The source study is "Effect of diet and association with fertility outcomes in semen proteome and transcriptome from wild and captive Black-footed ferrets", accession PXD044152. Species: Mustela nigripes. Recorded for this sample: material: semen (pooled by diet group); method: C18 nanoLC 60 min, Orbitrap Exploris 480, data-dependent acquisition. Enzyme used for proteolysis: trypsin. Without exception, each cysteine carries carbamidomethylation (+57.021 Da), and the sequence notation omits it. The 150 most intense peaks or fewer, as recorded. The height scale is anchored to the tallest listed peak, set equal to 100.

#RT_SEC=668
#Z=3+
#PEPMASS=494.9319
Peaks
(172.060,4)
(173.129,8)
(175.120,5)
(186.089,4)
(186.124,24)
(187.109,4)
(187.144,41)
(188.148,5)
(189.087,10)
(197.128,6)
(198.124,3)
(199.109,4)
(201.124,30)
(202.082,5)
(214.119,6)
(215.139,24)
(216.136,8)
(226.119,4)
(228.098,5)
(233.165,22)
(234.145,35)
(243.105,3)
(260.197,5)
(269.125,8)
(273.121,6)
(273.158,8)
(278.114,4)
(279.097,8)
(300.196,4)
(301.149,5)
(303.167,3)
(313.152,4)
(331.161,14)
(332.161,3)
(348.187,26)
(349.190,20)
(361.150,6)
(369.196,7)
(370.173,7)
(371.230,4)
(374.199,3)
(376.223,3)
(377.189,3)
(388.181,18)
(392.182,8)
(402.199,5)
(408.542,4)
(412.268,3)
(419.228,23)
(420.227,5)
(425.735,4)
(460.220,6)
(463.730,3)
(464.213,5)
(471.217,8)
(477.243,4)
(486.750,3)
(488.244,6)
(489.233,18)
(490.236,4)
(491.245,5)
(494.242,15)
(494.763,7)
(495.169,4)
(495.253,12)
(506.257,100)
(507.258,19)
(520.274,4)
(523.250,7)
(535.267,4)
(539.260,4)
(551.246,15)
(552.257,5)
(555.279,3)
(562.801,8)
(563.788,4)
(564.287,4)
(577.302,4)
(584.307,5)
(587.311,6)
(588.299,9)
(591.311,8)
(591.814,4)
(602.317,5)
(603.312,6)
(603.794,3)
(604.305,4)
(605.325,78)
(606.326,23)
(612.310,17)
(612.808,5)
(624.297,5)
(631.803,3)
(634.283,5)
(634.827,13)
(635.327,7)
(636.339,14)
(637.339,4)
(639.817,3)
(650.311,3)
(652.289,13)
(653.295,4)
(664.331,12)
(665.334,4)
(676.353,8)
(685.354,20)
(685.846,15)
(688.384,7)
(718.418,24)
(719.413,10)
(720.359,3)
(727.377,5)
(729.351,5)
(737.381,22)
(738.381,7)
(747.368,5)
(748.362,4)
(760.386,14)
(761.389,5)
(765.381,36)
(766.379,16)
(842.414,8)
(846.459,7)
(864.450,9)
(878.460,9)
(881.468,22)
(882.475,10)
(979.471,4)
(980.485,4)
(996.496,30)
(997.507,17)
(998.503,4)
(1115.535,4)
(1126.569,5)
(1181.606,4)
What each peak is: 234.145 [y2 +SK]; 348.187 [y3 +N]; 419.228 [y4 +A]; 506.257 [y5 +S]; 605.325 [y6 +V]; 303.167 [y6 2+]; 881.468 [y8 +YI]; 996.496 [y9 +D]; 562.801 [y10 2+ +K]; 1181.606 [y11 +G]; 591.311 [y11 2+]; 634.827 [y12 2+ +S]; 685.354 [y13 2+ +T]; 215.139 [b2 +IT]; 602.317 [b6]; 765.381 [b7 +Y]; 878.460 [b8 +I]; 216.136 [y2-H2O]; 331.161 [y3-NH3]; 402.199 [y4-NH3]; 488.244 [y5-H2O]; 489.233 [y5-NH3]; 587.311 [y6-H2O]; 588.299 [y6-NH3]; 864.450 [y8-NH3]; 979.471 [y9-NH3]; 676.353 [y13-H2O 2+]; 197.128 [b2-H2O]; 584.307 [b6-H2O]; 747.368 [b7-H2O]; 187.144 [a2]; 737.381 [a7]; 186.089 [internal-AN]; 186.124 [internal-GK]; 187.109 [internal-VS]; 189.087 [internal-TS]; 202.082 [internal-NS]; 273.121 [internal-SAN]; 273.158 [internal-SGK]; 279.097 [internal-DY]; 301.149 [internal-GKD]; 371.230 [internal-IVSA]; 376.223 [internal-YIV]; 388.181 [internal-SGKD]; 392.182 [internal-DYI]; 464.213 [internal-GKDY]; 520.274 [internal-KDYI]; 188.148 [a2 M+1]; 332.161 [y3-NH3 M+1]; 420.227 [y4 M+1]; 490.236 [y5-NH3 M+1]; 507.258 [y5 M+1]; 591.814 [y11 2+ M+1]; 606.326 [y6 M+1]; 635.327 [y12 2+ M+1]; 738.381 [a7 M+1]; 766.379 [b7 M+1]; 882.475 [y8 M+1]; 997.507 [y9 M+1]; 998.503 [y9 M+2]
Call: ITSGKDYIVSANSK
Probability correct: 99%
Modifications: none; Precursor mass error: +0.9 ppm; Intensity explained: 62%; Backbone bonds with an ion: 12 of 13; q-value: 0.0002